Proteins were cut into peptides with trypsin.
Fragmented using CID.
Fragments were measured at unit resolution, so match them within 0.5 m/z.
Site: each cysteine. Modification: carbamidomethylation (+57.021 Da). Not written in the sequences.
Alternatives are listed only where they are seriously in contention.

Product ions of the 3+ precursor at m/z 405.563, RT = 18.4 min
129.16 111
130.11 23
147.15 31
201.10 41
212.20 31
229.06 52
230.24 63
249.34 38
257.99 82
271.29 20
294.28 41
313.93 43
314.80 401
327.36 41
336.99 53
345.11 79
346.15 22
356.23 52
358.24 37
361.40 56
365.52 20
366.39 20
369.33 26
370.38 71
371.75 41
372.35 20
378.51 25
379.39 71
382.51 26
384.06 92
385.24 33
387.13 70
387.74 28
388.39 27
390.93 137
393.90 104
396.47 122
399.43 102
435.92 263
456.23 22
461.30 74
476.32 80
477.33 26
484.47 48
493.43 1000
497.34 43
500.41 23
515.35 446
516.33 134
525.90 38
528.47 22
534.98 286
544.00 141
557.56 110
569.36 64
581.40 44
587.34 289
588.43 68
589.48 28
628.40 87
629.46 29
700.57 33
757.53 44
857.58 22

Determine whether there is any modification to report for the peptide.
No reportable modification.

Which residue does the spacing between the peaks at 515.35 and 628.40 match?
gap=113.05; residue=leucine or isoleucine (L/I); residue mass=113.08

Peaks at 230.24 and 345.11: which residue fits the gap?
The gap is 114.87, which matches aspartate (D), residue mass 115.03.

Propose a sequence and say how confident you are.
TKDIEIPRDK, firm, 99%

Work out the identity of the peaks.
129.16 y(1)-H2O
147.15 y(1)
212.20 b(2)-H2O
230.24 b(2)
294.28 b(5) 2+
314.80 y(5) 2+
345.11 b(3)
379.39 y(6) 2+
399.43 b(7) 2+
435.92 y(7) 2+
493.43 y(8) 2+
497.34 y(4)-H2O
515.35 y(4)
516.33 y(4) isotope
534.98 b(9) 2+
557.56 y(9) 2+
587.34 b(5)
588.43 b(5) isotope
628.40 y(5)
629.46 y(5) isotope
757.53 y(6)

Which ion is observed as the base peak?
The signal at m/z 493.43 corresponds to y(8) 2+, namely the last 8 residues (DIEIPRDK), charge 2+.

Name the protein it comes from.
Ribosome maturation factor RimP (rimP, A6QGG5), residues 136 to 145.